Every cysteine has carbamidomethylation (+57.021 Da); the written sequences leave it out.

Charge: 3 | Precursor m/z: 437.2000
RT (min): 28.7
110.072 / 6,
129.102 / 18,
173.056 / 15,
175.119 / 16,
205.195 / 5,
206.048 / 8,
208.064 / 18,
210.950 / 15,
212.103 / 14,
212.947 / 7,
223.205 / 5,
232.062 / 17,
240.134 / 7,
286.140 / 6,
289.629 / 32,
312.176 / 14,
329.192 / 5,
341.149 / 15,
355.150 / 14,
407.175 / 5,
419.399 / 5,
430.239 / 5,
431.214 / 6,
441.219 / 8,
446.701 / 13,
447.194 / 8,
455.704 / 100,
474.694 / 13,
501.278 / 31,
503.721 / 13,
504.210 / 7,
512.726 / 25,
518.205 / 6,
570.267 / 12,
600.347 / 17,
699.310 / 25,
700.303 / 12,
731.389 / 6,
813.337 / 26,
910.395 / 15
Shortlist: {"DGLNPNEEEHR": "90%"}
Modifications: none
Explained intensity: 57%
Bond coverage: 9 of 10
Organism: Homo sapiens
Neutral mass: 1308.578 Da
Stretches of unproven order: D1-G2
Ions assigned: 175.119 y1; 312.176 y2; 441.219 y3; 570.267 y4; 699.310 y5; 813.337 y6; 407.175 y6^2; 910.395 y7; 455.704 y7^2; 512.726 y8^2; 173.056 b2; 286.140 b3; 341.149 y5-H2O^2; 446.701 y7-H2O^2; 447.194 y7-NH3^2; 503.721 y8-H2O^2; 504.210 y8-NH3^2; 212.103 int(NP); 110.072 imm H

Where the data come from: Derived from Homo sapiens. The data were collected using HCD fragmentation.